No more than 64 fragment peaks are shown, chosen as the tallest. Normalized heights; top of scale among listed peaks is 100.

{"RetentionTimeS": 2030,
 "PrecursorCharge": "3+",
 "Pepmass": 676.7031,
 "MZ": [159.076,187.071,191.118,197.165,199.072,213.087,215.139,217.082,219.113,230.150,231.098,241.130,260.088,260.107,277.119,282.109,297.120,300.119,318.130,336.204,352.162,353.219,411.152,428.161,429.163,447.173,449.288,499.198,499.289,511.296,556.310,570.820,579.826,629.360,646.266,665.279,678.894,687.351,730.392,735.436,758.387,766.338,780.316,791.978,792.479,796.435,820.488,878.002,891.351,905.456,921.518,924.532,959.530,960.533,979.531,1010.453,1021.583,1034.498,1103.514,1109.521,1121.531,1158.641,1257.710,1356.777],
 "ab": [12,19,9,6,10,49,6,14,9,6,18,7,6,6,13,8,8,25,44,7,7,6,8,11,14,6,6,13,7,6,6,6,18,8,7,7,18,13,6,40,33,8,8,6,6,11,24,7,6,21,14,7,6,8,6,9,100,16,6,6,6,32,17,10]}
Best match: ADSDGIIVVHPKTYIFPR 0.99
Mods: none
Intensity explained: 44%
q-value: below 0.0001
Protein: Hypothetical lipoprotein (Fjoh_0561, A5FMH4)
Species: Flavobacterium johnsoniae
Precursor neutral mass: 2027.087 Da
Order taken from the database: A1-D2, T13-R18
Fragment assignments: a2 159.076 | b2 187.071 | internal KT 230.150 | internal SDG 260.088 | internal VVH 336.204 | internal IVVH 449.288 | y8++ 511.296 | y9-H2O++ 570.820 | y9++ 579.826 | y10++ 629.360 | y11++ 678.894 | y12++ 735.436 | y13++ 791.978 | y13++ M+1 792.479 | y6 796.435 | y14++ 820.488 | y15++ 878.002 | y16++ 921.518 | y7 924.532 | y8 1021.583 | y9 1158.641 | y10 1257.710 | y11 1356.777

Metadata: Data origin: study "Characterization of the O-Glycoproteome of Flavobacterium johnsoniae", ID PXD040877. The biological source of the sample is Flavobacterium johnsoniae UW101. Proteolysis was carried out with trypsin. Instrument | Orbitrap Fusion Lumos.